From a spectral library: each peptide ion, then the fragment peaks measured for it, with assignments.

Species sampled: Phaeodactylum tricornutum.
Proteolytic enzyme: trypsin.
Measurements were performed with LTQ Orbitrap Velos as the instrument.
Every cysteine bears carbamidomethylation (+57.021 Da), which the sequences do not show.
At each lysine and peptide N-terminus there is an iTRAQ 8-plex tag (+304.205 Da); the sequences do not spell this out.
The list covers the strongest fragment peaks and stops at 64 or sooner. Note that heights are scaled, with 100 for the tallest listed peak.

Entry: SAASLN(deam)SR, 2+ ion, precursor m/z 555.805
(112.076, 5)
(112.087, 3) <imm R-17>
(141.094, 3)
(143.102, 6)
(145.101, 7)
(147.110, 3)
(150.079, 7)
(157.097, 90)
(158.081, 59)
(159.104, 34)
(160.088, 19)
(161.111, 100)
(162.095, 38)
(163.098, 50)
(165.118, 5)
(170.100, 4)
(173.110, 3)
(175.119, 13) <y1>
(176.114, 6)
(187.127, 3)
(188.111, 3)
(189.114, 4)
(190.139, 20)
(200.085, 16)
(201.184, 7)
(202.146, 3)
(203.183, 5)
(205.190, 3)
(219.194, 5)
(221.194, 5)
(228.080, 5)
(234.143, 6)
(245.125, 6) <y2-17>
(259.093, 7)
(261.100, 4)
(262.151, 80) <y2>
(274.208, 6)
(292.218, 3)
(305.207, 3)
(316.152, 3) <y6-17^2+>
(317.154, 5)
(318.157, 6)
(323.218, 9)
(337.183, 7)
(338.186, 16)
(352.205, 3)
(360.152, 5) <y3-17>
(374.231, 3)
(377.178, 10) <y3>
(382.241, 6)
(392.242, 5) <b1>
(408.277, 3)
(452.322, 4)
(463.279, 4) <b2>
(534.315, 4) <b3>
(537.299, 4)
(538.254, 4)
(539.257, 7)
(603.336, 3) <b4-18>
(621.348, 6) <b4>
(806.400, 9)
(849.457, 4) <b6>
(884.410, 4)
(948.597, 5)
ID confidence: 0.99